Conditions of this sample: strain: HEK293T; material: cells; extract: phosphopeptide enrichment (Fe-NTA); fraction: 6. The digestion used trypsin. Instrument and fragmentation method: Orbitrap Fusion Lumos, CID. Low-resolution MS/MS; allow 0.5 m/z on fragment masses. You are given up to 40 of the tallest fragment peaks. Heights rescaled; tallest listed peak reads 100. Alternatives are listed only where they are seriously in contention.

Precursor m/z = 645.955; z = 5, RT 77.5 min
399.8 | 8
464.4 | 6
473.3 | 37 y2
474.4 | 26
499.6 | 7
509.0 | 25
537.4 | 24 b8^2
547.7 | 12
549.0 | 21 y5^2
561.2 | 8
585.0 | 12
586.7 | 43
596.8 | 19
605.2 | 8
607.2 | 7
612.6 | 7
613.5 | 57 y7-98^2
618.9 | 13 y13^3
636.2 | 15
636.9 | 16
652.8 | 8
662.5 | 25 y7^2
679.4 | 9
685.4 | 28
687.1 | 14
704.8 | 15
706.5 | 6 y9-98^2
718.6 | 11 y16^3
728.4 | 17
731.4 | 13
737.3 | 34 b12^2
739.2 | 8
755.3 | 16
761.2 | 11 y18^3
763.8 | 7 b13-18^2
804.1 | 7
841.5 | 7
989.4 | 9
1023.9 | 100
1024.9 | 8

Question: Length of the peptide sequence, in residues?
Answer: 24 residues.

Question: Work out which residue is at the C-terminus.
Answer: K, lysine.

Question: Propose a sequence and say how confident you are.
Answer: (tmt)-QVETEEAGVVTTATASVNLK(tmt)VS(ph)PK(tmt) (prob. 98%)